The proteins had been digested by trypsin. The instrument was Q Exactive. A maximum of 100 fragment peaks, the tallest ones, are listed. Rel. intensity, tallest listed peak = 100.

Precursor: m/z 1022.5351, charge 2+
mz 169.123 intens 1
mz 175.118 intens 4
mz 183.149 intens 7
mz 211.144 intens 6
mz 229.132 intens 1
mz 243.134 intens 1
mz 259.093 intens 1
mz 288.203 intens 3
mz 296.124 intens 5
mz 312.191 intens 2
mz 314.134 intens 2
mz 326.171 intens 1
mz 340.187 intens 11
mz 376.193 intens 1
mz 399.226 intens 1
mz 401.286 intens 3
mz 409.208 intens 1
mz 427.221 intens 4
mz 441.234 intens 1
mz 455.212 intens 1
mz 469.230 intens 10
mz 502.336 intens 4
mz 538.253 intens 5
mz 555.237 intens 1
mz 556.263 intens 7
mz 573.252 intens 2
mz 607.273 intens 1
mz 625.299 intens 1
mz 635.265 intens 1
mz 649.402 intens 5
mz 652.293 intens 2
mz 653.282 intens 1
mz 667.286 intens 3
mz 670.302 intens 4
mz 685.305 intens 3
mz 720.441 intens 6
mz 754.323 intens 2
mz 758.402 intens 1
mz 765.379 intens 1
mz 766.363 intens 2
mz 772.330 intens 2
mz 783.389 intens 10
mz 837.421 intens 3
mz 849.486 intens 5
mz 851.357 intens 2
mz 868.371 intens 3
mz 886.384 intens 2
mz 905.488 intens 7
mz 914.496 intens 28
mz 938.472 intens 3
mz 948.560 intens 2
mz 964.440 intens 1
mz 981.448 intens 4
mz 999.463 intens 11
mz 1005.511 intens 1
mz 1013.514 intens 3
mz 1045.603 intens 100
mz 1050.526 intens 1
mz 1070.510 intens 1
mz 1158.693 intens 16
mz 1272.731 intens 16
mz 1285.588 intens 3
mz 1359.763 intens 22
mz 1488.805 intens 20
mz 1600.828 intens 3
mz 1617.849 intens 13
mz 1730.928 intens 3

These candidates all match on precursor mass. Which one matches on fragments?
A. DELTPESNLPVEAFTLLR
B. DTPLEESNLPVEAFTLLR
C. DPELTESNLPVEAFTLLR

Selected: B, DTPLEESNLPVEAFTLLR.

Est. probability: 0.99
Labelled peaks:
y(9) 1045.603
y(16)++ 914.496
y(12) 1359.763
y(13) 1488.805
y(10) 1158.693
y(11) 1272.731
y(14) 1617.849
b(9) 999.463
int PLE 340.187
int PLEE 469.230
y(16)-H2O++ 905.488
b(5) 556.263
int PL-CO 183.149
y(6) 720.441
int PL 211.144
y(7) 849.486
b(3)-H2O 296.124
b(5)-H2O 538.253
y(5) 649.402
y(1) 175.118
b(9)-H2O 981.448
b(4) 427.221
y(4) 502.336
int PLEESN 670.302
b(6)-H2O 667.286
b(6) 685.305
y(2) 288.203
y(15) 1730.928
y(3) 401.286
b(8)-H2O 868.371
y(14)-NH3 1600.828
b(8) 886.384
b(7)-H2O 754.323
b(7) 772.330
y(8) 948.560
b(3) 314.134
int TPL 312.191
a(4) 399.226
int EE 259.093
b(4)-H2O 409.208
int PVE 326.171
int LE 243.134
int TPLE 441.234